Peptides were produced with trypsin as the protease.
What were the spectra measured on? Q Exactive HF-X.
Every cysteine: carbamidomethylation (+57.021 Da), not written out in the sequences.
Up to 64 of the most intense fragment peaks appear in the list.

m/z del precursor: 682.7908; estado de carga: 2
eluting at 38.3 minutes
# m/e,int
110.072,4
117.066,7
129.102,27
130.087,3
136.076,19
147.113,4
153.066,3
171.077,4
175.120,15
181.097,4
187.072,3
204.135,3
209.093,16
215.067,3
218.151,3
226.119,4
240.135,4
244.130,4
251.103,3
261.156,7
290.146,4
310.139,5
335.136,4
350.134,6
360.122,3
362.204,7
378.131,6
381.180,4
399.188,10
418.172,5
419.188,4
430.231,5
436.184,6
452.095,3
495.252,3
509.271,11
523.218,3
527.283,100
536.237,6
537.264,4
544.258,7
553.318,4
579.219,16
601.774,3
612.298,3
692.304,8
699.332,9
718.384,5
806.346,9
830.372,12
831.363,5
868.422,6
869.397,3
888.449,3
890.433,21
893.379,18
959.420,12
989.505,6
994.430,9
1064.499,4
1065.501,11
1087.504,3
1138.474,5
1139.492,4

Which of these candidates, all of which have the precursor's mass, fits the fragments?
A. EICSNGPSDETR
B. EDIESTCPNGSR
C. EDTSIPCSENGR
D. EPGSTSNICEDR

Option: D; peptide: EPGSTSNICEDR.

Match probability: 99%
What each peak is:
175.120  y1
209.093  b2-H2O
290.146  y2
419.188  y3
579.219  y4
692.304  y5
806.346  y6
893.379  y7
994.430  y8
1138.474  y10
Another precursor seems to contribute: YDKEMSSYTGGK (2+), giving y1 147.113, y2 204.135, y3 261.156, y4 362.204, b4 536.237, y6 612.298, y7 699.332, y8 830.372, y9 959.420, y10 1087.504